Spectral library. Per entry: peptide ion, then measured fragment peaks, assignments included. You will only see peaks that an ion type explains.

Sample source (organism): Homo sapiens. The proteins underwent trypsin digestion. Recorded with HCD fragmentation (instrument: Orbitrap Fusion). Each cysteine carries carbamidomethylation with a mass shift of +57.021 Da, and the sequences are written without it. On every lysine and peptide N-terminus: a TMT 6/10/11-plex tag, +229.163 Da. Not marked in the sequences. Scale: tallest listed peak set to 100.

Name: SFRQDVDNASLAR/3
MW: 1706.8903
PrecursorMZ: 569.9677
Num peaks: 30
112.087 16 imm R-17
120.080 23 imm F
158.092 23 y1-17
175.118 87 y1
201.123 6 int. SL
229.129 19 y2-17
230.170 100 intact tag
246.156 7 y2
310.689 13 b3^2+
317.201 8 b1
359.239 6 y3
432.231 50 b5^2+
446.271 17 y4
464.269 15 b2
517.308 15 y5
539.278 40 b7^2+
563.965 7 parent-18^3+
596.299 31 b8^2+
603.344 20 b3-17
620.371 5 b3
631.351 38 y6
631.818 27 b9^2+
666.328 15 b10-18^2+
675.334 36 b10^2+
729.349 5 y7-17
746.377 29 y7
845.446 23 y8
846.426 20 b5-17
960.471 11 y9
1088.533 7 y10
Certainty: firm, 99%